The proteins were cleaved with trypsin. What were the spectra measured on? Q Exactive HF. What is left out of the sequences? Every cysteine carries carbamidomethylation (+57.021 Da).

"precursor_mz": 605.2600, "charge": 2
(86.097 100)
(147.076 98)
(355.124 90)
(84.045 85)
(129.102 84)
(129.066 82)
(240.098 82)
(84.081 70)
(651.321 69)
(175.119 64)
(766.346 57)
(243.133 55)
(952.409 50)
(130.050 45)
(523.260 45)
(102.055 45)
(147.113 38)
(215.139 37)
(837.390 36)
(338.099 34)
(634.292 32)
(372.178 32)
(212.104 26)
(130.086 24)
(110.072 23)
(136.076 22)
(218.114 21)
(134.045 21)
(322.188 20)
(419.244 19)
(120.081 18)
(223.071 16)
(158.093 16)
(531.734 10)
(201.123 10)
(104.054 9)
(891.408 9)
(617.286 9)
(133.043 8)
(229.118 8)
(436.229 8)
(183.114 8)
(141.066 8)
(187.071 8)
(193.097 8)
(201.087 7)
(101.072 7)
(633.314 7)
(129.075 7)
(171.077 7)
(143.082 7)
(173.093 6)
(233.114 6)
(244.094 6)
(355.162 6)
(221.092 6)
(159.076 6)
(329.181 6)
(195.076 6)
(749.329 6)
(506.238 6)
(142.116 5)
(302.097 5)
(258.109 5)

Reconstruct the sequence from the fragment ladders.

Since the precursor at m/z 605.2600 has charge 2+, its neutral mass is 1208.505 Da.

y ions in order from the C-terminus, measured from water plus a proton (19.018):
y1 175.119: +156.101 = R
y2 322.188: +147.069 = F
y3 436.229: +114.041 = N
y4 523.260: +87.031 = S
y5 651.321: +128.061 = Q
y6 766.346: +115.025 = D
y7 837.390: +71.044 = A
y8 952.409: +115.019 = D
Interval from the last y ion to the full peptide (MH+): 257.10 = perhaps A + W, or E + Q (order unknown)

These steps get as far as [257.10]DADQSNFR, leaving the gaps open.

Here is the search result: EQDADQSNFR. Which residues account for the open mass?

257.10 = EQ (calculated 257.101)
The whole peptide comes to 1208.506 Da, against 1208.505 measured.

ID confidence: 0.99
Peak labels: 355.124 -> b3-H2O, 84.045 -> Imm-E-H2O, 240.098 -> b2-H2O, 651.321 -> y5, 175.119 -> y1, 766.346 -> y6, 952.409 -> y8, 523.260 -> y4, 102.055 -> a1, 837.390 -> y7, 634.292 -> y5-NH3, 322.188 -> y2, 120.081 -> Imm-F, 158.093 -> y1-NH3, 531.734 -> y9-H2O 2+, 436.229 -> y3, 101.072 -> Imm-Q, 633.314 -> y5-H2O, 749.329 -> y6-NH3, 506.238 -> y4-NH3, 302.097 -> DAD internal, 258.109 -> b2